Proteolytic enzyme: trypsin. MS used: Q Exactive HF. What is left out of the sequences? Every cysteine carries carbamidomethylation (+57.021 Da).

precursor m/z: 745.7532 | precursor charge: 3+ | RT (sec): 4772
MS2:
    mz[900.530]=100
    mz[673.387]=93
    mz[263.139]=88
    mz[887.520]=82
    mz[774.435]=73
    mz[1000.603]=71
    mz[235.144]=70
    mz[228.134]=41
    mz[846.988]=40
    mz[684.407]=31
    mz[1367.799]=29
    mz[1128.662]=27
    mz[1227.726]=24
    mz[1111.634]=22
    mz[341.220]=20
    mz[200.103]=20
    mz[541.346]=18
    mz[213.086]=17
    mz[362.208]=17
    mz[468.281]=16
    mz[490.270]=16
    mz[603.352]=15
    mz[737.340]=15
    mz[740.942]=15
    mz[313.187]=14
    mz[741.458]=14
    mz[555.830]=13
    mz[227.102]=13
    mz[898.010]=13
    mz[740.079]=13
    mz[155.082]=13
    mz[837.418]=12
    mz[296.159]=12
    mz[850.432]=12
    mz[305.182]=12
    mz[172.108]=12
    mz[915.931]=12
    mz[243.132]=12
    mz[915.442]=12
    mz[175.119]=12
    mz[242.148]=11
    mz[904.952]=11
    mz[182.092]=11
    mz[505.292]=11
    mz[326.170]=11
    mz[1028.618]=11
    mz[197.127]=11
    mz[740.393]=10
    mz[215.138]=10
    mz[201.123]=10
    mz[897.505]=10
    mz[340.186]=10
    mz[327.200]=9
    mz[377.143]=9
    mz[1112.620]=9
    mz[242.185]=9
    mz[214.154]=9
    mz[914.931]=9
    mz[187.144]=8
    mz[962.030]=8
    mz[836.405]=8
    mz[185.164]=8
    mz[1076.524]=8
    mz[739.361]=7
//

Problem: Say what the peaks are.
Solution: 172.108 [a2], 175.119 [y1], 182.092 [b2-H2O], 200.103 [b2], 296.159 [b3-NH3], 313.187 [b3], 326.170 [PDI internal], 340.186 [IPE internal], 468.281 [PELK internal], 541.346 [y5], 684.407 [y12^2], 737.340 [b7-H2O], 740.079 [precursor-NH3^3], 740.942 [y13^2], 846.988 [y15^2], 850.432 [b8-H2O], 897.505 [y16^2], 898.010 [y16^2 13C], 900.530 [y8], 962.030 [y17^2], 1028.618 [y9], 1076.524 [b10-H2O], 1367.799 [y12]

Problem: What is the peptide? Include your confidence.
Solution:
1. QALETPDIPELKPYVPGVIR [99%]
Looks chimeric with: YVVQLLTPASLTGK (2+), giving 263.139 [b2], 305.182 [y3], 362.208 [b3], 603.352 [b5], 673.387 [y7], 774.435 [y8], 887.520 [y9], 1000.603 [y10], 1128.662 [y11], 1227.726 [y12]